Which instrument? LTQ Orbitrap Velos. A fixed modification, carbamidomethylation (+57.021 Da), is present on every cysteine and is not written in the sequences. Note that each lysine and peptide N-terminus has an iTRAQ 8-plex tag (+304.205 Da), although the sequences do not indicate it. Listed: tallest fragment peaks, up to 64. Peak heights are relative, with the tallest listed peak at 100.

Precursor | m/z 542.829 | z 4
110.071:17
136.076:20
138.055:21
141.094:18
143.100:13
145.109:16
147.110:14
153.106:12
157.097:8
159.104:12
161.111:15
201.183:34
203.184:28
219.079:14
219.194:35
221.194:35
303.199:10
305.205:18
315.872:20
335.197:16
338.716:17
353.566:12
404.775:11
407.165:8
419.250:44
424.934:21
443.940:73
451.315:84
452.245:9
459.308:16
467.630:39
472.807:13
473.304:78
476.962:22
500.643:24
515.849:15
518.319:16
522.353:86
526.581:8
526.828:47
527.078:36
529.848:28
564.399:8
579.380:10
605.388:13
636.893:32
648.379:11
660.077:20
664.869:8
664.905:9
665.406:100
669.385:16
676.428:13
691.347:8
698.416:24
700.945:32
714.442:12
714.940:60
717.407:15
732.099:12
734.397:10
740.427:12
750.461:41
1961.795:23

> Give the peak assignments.
* 110.071 = imm(H)
* 157.097 = int(GV)
* 219.079 = int(AM(ox))
* 303.199 = y3-CH4SO^2
* 315.872 = b3^3
* 335.197 = y3^2
* 353.566 = b4^3
* 404.775 = b2^2
* 424.934 = b6^3
* 443.940 = b7^3
* 451.315 = y1
* 473.304 = b3^2
* 476.962 = b8^3
* 500.643 = b9^3
* 522.353 = y2
* 526.828 = parent-CH4SO^4
* 527.078 = parent-CH4SO^4+i
* 529.848 = b4^2
* 579.380 = b5^2
* 605.388 = y3-CH4SO
* 636.893 = b6^2
* 665.406 = b7^2
* 669.385 = y3
* 676.428 = y4-CH4SO
* 714.940 = b8^2
* 740.427 = y4
* 750.461 = b9^2

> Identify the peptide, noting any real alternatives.
- KAHIVDGVAM(ox)AK: 99%

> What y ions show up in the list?
y1, y2, y3 and y4.

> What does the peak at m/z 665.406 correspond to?
m/z 665.406 = b7^2; the first 7 residues (KAHIVDG), charge 2+.